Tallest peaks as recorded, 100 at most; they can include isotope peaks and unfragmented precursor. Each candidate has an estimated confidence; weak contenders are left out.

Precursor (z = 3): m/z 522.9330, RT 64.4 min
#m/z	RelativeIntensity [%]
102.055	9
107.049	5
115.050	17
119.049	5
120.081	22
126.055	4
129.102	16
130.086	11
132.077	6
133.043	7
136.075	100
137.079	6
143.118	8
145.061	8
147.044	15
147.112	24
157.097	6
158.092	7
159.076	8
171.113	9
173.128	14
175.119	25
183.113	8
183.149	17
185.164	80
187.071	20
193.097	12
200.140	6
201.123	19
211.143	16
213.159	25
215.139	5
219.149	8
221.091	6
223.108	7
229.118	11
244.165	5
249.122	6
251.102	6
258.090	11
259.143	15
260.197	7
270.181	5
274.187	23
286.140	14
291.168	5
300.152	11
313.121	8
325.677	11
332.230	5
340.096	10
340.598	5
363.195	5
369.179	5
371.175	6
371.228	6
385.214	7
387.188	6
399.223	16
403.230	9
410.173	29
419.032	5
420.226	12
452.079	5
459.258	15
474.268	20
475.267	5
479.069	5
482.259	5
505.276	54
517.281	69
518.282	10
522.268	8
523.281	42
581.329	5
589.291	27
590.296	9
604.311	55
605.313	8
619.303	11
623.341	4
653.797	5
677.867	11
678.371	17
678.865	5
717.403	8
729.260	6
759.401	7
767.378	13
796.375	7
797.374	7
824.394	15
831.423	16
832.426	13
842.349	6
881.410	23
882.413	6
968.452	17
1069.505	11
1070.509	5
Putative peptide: VIGEVTSGGYSPC(cam)LK
ID confidence: confident
Next best: none close
Theoretical neutral mass: 1565.7759 Da
Precursor mass error: +0.8 ppm
Matched intensity: 45%
Cleavages seen: 13 of 14
Protein match: Aminomethyltransferase, mitochondrial (AXG93_1474s1190, A0A176WBQ4)
Location: 775-789
Protein's organism: Marchantia polymorpha
Measured neutral mass: 1565.777 Da
Residues the ladder does not order: V1-I2
Annotation: 147.112: y1; 260.197: y2; 420.226: y3; 517.281: y4; 259.143: y4^2; 604.311: y5; 767.378: y6; 824.394: y7; 881.410: y8; 968.452: y9; 1069.505: y10; 213.159: b2; 270.181: b3; 399.223: b4; 129.102: y1-H2O; 130.086: y1-NH3; 581.329: b6-H2O; 185.164: a2; 371.228: a4; 286.140: internal GEV; 300.152: internal IGE; 371.175: internal PC(cam)L; 387.188: internal GEVT; 102.055: Imm-E; 133.043: Imm-C(cam); 136.075: Imm-Y; 137.079: Imm-Y isotope; 518.282: y4 isotope; 605.313: y5 isotope; 882.413: y8 isotope; 1070.509: y10 isotope

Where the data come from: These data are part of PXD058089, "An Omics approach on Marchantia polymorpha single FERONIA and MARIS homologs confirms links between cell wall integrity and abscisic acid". Source organism: Marchantia polymorpha. Sample conditions: run type: fraction series; material: thallus with rhizoids; pooled conditions: Tak-1, Tak-2, Mpfer-1, Mpmri-1; extract: strong cation exchange fractionation; fraction: SCX fraction 5. The sample was digested using trypsin. The instrument was Q Exactive Plus, and the fragmentation method was HCD.